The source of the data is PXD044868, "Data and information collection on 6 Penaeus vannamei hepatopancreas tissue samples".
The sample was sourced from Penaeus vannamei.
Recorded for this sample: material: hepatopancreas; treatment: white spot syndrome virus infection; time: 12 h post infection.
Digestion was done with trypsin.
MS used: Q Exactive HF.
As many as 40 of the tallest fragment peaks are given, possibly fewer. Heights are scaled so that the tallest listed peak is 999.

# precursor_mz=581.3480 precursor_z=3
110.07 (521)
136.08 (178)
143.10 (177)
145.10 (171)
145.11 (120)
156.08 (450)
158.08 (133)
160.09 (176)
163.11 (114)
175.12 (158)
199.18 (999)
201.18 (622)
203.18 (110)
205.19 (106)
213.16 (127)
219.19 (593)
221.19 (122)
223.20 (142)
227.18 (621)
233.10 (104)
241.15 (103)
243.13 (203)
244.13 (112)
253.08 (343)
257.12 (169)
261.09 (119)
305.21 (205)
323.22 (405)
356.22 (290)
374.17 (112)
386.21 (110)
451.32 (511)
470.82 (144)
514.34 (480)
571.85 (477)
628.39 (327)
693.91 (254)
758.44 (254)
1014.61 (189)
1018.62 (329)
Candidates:
* ILEMIDSGK[iTRAQ8plex]K[iTRAQ8plex]: 0.99
PTMs: an iTRAQ 8-plex tag on K9 and an iTRAQ 8-plex tag on K10
Chemical formula: C63[13C]14H136N18[15N]2O22S
Matched intensity: 45%
Neutral mass: 1741.022 Da
Interpreted peaks:
199.18  a2
227.18  b2
233.10  internal EM-CO
243.13  internal LE
261.09  internal EM
356.22  b3
374.17  internal LEM
451.32  y1
470.82  y3^2
514.34  y4^2
571.85  y5^2
628.39  y6^2
693.91  y7^2
758.44  y8^2